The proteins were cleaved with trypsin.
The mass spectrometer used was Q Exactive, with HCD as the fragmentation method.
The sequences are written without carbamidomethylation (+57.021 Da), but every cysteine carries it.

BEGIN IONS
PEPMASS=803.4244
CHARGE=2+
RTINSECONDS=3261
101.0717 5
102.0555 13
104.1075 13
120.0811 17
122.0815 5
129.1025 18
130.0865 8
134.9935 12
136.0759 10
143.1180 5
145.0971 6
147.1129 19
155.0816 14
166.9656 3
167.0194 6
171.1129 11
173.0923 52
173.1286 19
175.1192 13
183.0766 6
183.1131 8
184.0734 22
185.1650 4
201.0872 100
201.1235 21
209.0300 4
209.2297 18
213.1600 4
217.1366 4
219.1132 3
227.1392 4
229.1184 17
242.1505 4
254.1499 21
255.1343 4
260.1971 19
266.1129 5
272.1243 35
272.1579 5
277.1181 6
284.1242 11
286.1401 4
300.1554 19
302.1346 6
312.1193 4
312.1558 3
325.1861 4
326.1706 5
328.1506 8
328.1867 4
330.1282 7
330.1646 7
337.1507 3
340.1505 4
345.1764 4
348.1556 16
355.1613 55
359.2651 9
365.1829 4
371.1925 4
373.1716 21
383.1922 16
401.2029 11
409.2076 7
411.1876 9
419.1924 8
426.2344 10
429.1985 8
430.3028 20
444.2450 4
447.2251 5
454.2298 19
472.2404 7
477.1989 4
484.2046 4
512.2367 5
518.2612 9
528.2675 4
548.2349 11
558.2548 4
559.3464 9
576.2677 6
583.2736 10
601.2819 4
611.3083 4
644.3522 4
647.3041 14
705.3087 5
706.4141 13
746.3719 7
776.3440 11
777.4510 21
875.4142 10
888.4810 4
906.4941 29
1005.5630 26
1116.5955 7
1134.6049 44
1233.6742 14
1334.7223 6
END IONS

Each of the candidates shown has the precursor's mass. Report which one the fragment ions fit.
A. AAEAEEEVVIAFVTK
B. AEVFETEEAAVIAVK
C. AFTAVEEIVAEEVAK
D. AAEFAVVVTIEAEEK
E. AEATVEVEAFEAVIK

It's E: AEATVEVEAFEAVIK. b and y ions matched: 3 for A, 6 for B, 3 for C, 6 for D and 17 for E.

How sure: secure
Fragment ions: 102.0555: imm(E) | 120.0811: imm(F) | 129.1025: y1-H2O | 130.0865: y1-NH3 | 143.1180: internal AV-CO | 147.1129: y1 | 171.1129: internal AV | 173.0923: a2 | 173.1286: internal TV-CO | 183.0766: b2-H2O | 183.1131: internal TV-H2O | 185.1650: internal VI-CO | 201.0872: b2 | 201.1235: internal TV | 213.1600: internal VI | 219.1132: internal AF | 229.1184: internal VE | 260.1971: y2 | 272.1243: b3 | 277.1181: internal FE | 284.1242: internal EAT-H2O | 300.1554: internal VEA | 302.1346: internal EAT | 312.1558: internal TVE-H2O | 328.1867: internal VEV | 330.1646: internal TVE | 345.1764: a4 | 348.1556: internal EAF | 355.1613: b4-H2O | 359.2651: y3 | 373.1716: b4 | 401.2029: internal EATV | 419.1924: internal AFEA | 429.1985: internal EVEA | 430.3028: y4 | 444.2450: a5 | 447.2251: internal VEAF | 454.2298: b5-H2O | 472.2404: b5 | 477.1989: internal EAFE | 559.3464: y5 | 583.2736: b6-H2O | 601.2819: b6 | 706.4141: y6 | 777.4510: y7 | 888.4810: y8-H2O | 906.4941: y8 | 1005.5630: y9 | 1116.5955: y10-H2O | 1134.6049: y10 | 1233.6742: y11 | 1334.7223: y12